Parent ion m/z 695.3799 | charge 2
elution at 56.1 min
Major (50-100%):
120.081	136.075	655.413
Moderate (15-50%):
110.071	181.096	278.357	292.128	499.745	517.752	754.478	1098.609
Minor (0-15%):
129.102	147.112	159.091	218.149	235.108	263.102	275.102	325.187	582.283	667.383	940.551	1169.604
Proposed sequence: YQGTWVPLNIAK (prob. 0.99)
Modifications: none | Precursor mass error: +0.0 ppm | Share of listed intensity explained: 53% | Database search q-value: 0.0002 | Taxon: Saccharomyces cerevisiae | Residues the ladder does not order: Y1-Q2, G3-T4, P7-I10
Peak assignments:
m/z 129.102: y1-H2O
m/z 136.075: imm(Y)
m/z 147.112: y1
m/z 159.091: imm(W)
m/z 218.149: y2
m/z 275.102: b2-NH3
m/z 292.128: b2
m/z 325.187: int(PLN)
m/z 655.413: y6
m/z 754.478: y7
m/z 940.551: y8
m/z 1098.609: y10

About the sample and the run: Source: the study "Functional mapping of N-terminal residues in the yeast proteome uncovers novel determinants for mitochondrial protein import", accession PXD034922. The analysed material came from Saccharomyces cerevisiae. Proteins were proteolysed with trypsin. Acquisition details: instrument Q Exactive, fragmentation HCD.